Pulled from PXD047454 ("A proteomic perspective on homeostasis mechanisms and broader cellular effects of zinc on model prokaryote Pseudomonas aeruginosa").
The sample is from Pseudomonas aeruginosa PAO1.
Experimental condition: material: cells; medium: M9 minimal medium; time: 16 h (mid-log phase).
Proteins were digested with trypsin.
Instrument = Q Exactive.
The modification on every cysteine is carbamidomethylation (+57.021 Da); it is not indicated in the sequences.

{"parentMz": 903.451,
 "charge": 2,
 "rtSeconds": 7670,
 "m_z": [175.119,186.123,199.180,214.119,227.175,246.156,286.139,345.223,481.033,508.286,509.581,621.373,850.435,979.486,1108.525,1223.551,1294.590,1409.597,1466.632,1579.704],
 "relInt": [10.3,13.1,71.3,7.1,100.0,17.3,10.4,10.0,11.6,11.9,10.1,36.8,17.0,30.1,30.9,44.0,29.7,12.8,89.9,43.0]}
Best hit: ILIGDADEENDLYVAR
Confidence: 0.99
Formula: C78H124N20O29
Calculated monoisotopic mass: 1804.8843 Da
Share of listed intensity explained: 93%
Protein match: Fe2OG dioxygenase domain-containing protein (PA1894, Q9I2K3)
Protein's organism: Pseudomonas aeruginosa
Measured neutral mass: 1804.887 Da
Residues the ladder does not order: N10-D11
Ions assigned:
y1 175.119
y2 246.156
y3 345.223
y4 508.286
y5 621.373
y7 850.435
y8 979.486
y9 1108.525
y10 1223.551
y11 1294.590
y12 1409.597
y13 1466.632
y14 1579.704
b2 227.175
a2 199.180
int IGD 286.139